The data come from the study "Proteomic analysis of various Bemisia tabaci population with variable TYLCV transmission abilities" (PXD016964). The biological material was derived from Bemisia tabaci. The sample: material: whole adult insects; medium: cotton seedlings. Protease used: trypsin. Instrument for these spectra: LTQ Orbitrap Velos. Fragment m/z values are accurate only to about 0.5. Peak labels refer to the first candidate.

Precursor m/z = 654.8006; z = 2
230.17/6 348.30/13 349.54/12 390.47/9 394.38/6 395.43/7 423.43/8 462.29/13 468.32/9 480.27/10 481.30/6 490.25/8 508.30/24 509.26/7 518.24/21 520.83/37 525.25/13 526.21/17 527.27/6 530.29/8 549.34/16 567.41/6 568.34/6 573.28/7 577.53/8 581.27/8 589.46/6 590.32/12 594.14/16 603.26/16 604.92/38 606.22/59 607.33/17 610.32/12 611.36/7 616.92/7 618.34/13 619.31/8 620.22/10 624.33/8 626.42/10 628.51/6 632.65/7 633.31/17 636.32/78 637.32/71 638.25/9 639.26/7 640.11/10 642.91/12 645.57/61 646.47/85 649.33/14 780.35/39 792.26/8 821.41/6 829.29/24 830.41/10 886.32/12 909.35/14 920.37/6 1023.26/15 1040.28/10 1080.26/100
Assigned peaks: 645.57 precursor-H2O++, 520.83 y10++, 829.29 y7, 549.34 y11++ or a8, 603.26 y5, 462.29 b7-H2O, 348.30 b5-H2O, 886.32 y8, 626.42 y13++, 1040.28 y10, 830.41 y7 isotope, 480.27 b7, 423.43 b6
Best hit: GPGGPGGPEGNEQR
Confidence: near certain, 99%
Mods: none; Chemical formula: C52H81N19O21; Theoretical neutral mass: 1307.5854 Da; Mass error: +0.9 ppm; Explained intensity: 21%; Protein match: RRM domain-containing protein (BEMITA_LOCUS9693, A0A9P0AGH0); Residues: 58-71; Species: Bemisia tabaci; Order taken from the database: P2-G4, P5-G6, P8-E9, G10-R14